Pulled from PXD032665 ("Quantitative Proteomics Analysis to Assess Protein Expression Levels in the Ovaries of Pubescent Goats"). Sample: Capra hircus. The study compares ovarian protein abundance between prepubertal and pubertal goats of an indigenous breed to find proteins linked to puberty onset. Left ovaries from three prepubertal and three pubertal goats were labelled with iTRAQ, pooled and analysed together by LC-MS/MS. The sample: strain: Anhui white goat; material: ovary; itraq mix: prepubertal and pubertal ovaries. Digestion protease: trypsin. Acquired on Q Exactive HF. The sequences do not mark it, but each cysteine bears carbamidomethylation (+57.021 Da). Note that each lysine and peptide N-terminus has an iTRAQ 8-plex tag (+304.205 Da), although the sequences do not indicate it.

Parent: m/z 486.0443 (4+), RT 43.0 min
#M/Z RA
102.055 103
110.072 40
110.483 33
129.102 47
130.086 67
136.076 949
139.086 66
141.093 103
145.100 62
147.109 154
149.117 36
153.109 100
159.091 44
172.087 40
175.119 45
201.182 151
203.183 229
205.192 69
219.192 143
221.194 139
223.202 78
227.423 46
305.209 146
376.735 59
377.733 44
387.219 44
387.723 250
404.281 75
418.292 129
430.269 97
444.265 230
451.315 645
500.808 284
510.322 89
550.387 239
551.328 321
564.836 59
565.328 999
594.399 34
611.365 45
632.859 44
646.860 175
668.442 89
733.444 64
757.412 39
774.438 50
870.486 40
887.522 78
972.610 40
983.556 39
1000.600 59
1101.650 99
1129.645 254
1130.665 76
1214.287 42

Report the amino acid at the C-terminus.
Residue: lysine (K).

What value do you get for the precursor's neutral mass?
1940.148 Da, where the mass equals 4 times (m/z − 1.00728).

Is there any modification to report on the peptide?
No, there is none to report.

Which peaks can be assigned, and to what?
* 102.055 = imm. E
* 136.076 = imm. Y
* 387.723 = b4 2+
* 444.265 = b5 2+
* 451.315 = y1
* 500.808 = b6 2+
* 550.387 = y2
* 565.328 = b7 2+
* 646.860 = b8 2+
* 757.412 = b4-NH3
* 774.438 = b4
* 870.486 = b5-NH3
* 887.522 = b5
* 972.610 = a6
* 1000.600 = b6
* 1101.650 = a7
* 1129.645 = b7

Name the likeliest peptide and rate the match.
SRPELLEYVVK
Est. probability: 0.99
Close rivals: -

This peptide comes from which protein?
E3 ubiquitin/ISG15 ligase TRIM25 (TRIM25, A0A452EC58), residues 451 to 461; the same sequence is also encoded elsewhere (other genes: 1).